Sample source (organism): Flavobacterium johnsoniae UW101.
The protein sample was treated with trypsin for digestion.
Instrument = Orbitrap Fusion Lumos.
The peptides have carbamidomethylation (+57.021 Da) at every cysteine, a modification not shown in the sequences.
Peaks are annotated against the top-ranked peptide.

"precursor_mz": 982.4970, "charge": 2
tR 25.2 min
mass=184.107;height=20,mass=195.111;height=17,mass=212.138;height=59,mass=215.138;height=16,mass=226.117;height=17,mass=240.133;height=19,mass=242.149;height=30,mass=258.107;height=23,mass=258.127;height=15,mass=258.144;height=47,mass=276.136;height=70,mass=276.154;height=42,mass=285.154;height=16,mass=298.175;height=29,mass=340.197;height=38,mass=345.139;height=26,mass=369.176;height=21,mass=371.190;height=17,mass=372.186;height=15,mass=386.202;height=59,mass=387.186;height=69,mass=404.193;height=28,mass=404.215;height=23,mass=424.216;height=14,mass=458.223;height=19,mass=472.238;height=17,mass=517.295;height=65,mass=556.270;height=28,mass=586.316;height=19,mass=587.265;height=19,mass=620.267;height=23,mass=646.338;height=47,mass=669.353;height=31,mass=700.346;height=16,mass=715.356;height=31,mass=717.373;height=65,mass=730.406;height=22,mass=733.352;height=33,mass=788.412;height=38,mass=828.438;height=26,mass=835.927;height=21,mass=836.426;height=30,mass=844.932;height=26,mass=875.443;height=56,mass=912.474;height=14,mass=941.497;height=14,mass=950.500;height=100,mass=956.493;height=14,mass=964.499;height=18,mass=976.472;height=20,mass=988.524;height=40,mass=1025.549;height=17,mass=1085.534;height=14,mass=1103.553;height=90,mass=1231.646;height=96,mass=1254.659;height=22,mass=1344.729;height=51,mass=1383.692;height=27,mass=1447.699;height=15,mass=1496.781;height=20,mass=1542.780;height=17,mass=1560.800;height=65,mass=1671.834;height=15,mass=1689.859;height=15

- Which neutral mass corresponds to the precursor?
  First m/z − 1.00728, then × 2: 1962.979 Da.

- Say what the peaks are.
  212.138 is b_2-CH4SO | 242.149 is LQ internal | 258.107 is QE internal | 258.127 is b_2-H2O | 258.144 is y_2-H2O | 276.136 is b_2 | 276.154 is y_2 | 340.197 is b_3-CH4SO | 345.139 is QSE internal | 371.190 is ELQ internal | 386.202 is y_3-H2O | 387.186 is y_3-NH3 | 404.193 is b_3 | 404.215 is y_3 | 458.223 is QSEI internal | 517.295 is y_4 | 556.270 is b_5-CH4SO | 620.267 is b_5 | 646.338 is y_5 | 669.353 is b_6-CH4SO | 700.346 is y_6-NH3 | 717.373 is y_6 | 733.352 is b_6 | 788.412 is y_7 | 835.927 is b_15-H2O++ | 836.426 is b_15-H2O++ iso1 | 844.932 is b_15++ | 875.443 is y_8 | 912.474 is b_8-CH4SO | 950.500 is precursor-CH4SO++ | 976.472 is b_8 | 988.524 is y_9 | 1085.534 is y_10-H2O | 1103.553 is y_10 | 1231.646 is y_11 | 1254.659 is b_12-CH4SO | 1344.729 is y_12 | 1447.699 is b_13 | 1496.781 is b_14-CH4SO | 1542.780 is b_14-H2O

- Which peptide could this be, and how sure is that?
  1. M(+15.99)KQSEIKDLSAAELQEK | 99%

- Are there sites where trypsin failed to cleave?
  The sequence shows 2: after K2 and K7.